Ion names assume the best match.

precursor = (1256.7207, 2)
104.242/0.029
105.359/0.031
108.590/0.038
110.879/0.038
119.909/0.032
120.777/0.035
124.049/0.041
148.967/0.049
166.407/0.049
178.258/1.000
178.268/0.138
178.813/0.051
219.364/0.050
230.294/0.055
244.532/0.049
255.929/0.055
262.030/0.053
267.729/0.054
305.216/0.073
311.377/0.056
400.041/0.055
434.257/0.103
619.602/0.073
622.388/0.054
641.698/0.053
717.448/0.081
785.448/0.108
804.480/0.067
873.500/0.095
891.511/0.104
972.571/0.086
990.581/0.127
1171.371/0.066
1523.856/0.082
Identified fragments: 622.388 -> y3 | 785.448 -> y4 | 434.257 -> b1 | 717.448 -> b4 | 804.480 -> b5 | 891.511 -> b6 | 990.581 -> b7 | 873.500 -> b6-H2O | 972.571 -> b7-H2O | 305.216 -> tag ion
Proposed peptide: [TMTpro]-ELGLSSVPASGGLVGVYNGK[TMTpro]
Probability: 90%
Other possibilities: n/a
Mods: a TMTpro tag on the N-terminus and a TMTpro tag on K20 | Calculated mass: 2511.4194 Da | Precursor error: +3.0 ppm | Share of listed intensity explained: 29% | Bonds covered: 7 of 19 | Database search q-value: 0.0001 | Taxon: Mus musculus | Stretches of unproven order: L2-L4, P8-V16, N18-K20

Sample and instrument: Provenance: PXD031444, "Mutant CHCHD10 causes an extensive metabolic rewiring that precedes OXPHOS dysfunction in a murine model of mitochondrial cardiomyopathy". Sample from Mus musculus. The sample: material: heart. Cleavage enzyme: trypsin. Acquisition details: instrument Orbitrap Fusion Lumos, fragmentation HCD.